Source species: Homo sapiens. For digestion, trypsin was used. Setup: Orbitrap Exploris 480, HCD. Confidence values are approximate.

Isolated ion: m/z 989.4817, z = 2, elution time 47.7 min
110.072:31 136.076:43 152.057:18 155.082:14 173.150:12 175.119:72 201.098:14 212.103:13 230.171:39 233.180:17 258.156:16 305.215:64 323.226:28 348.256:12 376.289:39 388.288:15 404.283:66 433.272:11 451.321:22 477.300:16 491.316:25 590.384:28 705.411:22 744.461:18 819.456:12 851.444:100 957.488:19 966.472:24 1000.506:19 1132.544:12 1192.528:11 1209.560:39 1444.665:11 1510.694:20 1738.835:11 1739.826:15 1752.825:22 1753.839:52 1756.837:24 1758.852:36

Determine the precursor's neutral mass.
Multiplying (m/z − 1.00728) by 2 gives a neutral mass of 1976.949 Da.

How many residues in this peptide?
Length: 14 residues.

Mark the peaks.
* 175.119 = y1 +R
* 404.283 = b1 +[+304.2071]-V
* 491.316 = b2 +S
* 590.384 = b3 +V
* 705.411 = b4 +D
* 819.456 = b5 +N
* 1444.665 = b10
* 258.156 = y2-CH4SO
* 851.444 = y7-CH4SO
* 966.472 = y8-CH4SO
* 1209.560 = y10-CH4SO
* 1510.694 = y13-CH4SO
* 1132.544 = b8-H2O
* 376.289 = a1
* 957.488 = p-CH4SO(2+)
* 136.076 = Y immonium
* 305.215 = tag ion

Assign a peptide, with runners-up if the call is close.
[+304.2071]-VSVDNEDSYMLVM[+15.9949]R (0.90); alternatively [+304.2071]-VSVDNEDSYM[+15.9949]LVMR (0.10)
The doubt is over which residue is modified.